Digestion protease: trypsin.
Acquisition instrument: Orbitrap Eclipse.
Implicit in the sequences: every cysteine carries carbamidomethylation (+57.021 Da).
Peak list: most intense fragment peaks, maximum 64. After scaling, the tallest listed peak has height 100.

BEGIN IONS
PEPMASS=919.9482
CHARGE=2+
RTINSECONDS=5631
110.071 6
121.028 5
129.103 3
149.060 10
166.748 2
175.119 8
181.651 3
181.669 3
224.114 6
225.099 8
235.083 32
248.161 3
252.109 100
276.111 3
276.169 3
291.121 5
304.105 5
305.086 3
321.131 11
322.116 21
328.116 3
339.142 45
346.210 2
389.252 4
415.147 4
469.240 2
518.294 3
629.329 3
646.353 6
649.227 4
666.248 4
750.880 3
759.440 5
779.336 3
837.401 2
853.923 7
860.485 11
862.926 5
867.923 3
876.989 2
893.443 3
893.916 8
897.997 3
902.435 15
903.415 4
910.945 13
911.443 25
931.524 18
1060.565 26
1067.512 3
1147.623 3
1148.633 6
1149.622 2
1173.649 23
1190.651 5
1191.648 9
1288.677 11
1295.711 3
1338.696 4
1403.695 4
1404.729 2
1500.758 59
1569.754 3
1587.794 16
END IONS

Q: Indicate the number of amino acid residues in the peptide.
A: 16 residues long.

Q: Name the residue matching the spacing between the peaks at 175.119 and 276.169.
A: Here the gap is 101.050, a match for threonine (T) with its residue mass of 101.048.

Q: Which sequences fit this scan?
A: NHSPDDIEATIQEITR (prob. 0.99)

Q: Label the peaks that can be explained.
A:
* 175.119 = y1 +R
* 276.169 = y2 +T
* 389.252 = y3 +I
* 518.294 = y4 +E
* 646.353 = y5 +Q
* 759.440 = y6 +I
* 860.485 = y7 +T
* 931.524 = y8 +A
* 1060.565 = y9 +E
* 1173.649 = y10 +I
* 1288.677 = y11 +D
* 1403.695 = y12 +D
* 1500.758 = y13 +P
* 750.880 = y13^2
* 1587.794 = y14 +S
* 862.926 = y15^2 +H
* 252.109 = b2 +NH
* 339.142 = b3 +S
* 666.248 = b6 +PDD
* 779.336 = b7 +I
* 629.329 = y5-NH3
* 853.923 = y15-H2O^2
* 235.083 = b2-NH3
* 321.131 = b3-H2O
* 322.116 = b3-NH3
* 649.227 = b6-NH3
* 224.114 = a2
* 910.945 = prec-H2O^2
* 911.443 = prec-NH3^2
* 225.099 = int. HS
* 328.116 = int. PDD
* 415.147 = int. SPDD
* 110.071 = imm H